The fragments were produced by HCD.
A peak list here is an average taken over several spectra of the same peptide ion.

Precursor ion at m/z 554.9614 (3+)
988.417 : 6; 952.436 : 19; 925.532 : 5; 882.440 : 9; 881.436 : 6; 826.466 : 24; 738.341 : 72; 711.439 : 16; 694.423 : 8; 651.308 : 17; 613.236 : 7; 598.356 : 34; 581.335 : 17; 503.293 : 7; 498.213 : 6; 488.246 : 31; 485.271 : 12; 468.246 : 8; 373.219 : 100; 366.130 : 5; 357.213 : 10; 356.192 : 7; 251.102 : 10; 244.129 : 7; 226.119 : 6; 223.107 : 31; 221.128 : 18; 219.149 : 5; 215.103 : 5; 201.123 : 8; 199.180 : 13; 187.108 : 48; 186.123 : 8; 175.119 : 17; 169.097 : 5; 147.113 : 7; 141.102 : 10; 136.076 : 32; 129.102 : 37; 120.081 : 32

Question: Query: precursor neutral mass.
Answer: The expression (m/z − 1.00728) × 3 evaluates to 1661.862 Da.

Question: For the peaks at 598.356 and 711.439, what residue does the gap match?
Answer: That is a gap of 113.083, so it matches leucine or isoleucine (L/I) (residue mass 113.084).

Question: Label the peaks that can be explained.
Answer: y3 = 373.219; y6 = 738.341; int(VS) = 187.108; b5 = 598.356; immonium Y = 136.076; int(SY-CO) = 223.107; y4 = 488.246; b7 = 826.466; y8 = 952.436; y1 = 175.119; y5 = 651.308; b6 = 711.439; b4 = 485.271; int(SY) = 251.102; b3 = 357.213; b4-NH3 = 468.246; y3-NH3 = 356.192; b2 = 244.129; b2-H2O = 226.119; int(VS-H2O) = 169.097; b8 = 925.532; int(N(deam)V) = 215.103; int(SYD) = 366.130

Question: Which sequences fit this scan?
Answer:
#1 KDIQLLN(deam)VSYDPTR [almost certain]

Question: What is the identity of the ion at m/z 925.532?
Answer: m/z 925.532, ion b8, the first 8 residues (KDIQLLNV), charge 1+.

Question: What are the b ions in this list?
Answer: b2, b3, b4, b5, b6, b7 and b8.